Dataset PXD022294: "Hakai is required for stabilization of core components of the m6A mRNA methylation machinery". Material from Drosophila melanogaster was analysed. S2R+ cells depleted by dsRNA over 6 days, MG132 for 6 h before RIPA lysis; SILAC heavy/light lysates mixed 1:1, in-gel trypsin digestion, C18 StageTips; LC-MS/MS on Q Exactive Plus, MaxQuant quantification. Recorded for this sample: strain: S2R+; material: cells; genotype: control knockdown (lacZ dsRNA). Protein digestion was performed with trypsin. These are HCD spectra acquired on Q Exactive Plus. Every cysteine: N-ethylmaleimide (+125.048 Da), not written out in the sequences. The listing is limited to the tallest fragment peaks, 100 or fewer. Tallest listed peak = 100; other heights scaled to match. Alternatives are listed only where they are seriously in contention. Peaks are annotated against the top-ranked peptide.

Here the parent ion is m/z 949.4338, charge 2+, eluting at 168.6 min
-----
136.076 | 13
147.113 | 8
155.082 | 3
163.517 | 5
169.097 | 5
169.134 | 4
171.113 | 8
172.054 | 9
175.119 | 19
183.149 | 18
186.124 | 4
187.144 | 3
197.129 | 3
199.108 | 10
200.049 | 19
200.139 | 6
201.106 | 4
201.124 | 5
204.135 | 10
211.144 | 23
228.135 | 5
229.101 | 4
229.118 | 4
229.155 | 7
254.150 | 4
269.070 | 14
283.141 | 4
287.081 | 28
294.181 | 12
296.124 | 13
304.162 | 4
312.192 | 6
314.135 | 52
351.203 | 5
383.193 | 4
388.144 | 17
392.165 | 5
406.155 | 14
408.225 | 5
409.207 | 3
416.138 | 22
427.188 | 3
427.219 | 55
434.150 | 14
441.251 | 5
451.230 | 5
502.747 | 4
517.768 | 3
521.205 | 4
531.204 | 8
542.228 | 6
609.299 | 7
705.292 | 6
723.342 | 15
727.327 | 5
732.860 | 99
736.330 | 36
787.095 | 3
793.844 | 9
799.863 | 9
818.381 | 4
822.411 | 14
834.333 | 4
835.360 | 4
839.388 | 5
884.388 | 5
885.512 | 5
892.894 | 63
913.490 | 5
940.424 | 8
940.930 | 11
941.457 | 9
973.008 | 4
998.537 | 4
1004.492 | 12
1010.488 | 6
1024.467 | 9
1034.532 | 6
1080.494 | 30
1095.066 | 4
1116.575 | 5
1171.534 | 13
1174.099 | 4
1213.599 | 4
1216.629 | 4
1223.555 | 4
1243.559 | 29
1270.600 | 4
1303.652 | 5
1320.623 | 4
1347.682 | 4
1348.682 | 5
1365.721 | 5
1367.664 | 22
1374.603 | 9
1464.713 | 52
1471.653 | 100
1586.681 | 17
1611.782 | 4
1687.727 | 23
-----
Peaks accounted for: y1 +R (175.119), y2 +E (304.162), y3 +F (451.230), y5 +SA (609.299), y6 +N (723.342), y7 +V (822.411), y9 +EE (1080.494), y10 +Y (1243.559), y11 +M (1374.603), y12 +P (1471.653), y12(2+) (736.330), y13 +D (1586.681), y13(2+) (793.844), y14 +T (1687.727), y15(2+) +P (892.894), b2 +IP (211.144), b3 +T (312.192), b4 +D (427.219), b7 +PMY (818.381), y12-H2O(2+) (727.327), y14-H2O(2+) (835.360), y15-NH3(2+) (884.388), b3-H2O (294.181), b4-H2O (409.207), a2 (183.149), parent-H2O(2+) (940.424), parent-NH3(2+) (940.930), internal-PT-CO (171.113), internal-PT (199.108), internal-PM-CO (201.106), internal-EV-CO (201.124), internal-PM (229.101), internal-EV (229.118), internal-PTD-H2O (296.124), internal-PTD (314.135), internal-PMY (392.165), internal-PMYE (521.205), internal-PTDPM (542.228), internal-PTDPMY (705.292), Y immonium (136.076)
Best hit: IPTDPMYEEVNSAFER
Conf.: confident, 99%
Could also be: none close
Mods: none
Calculated monoisotopic mass: 1896.8564 Da
Error: -1.8 ppm
Intensity explained: 54%
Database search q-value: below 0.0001
Stretches of unproven order: S12-A13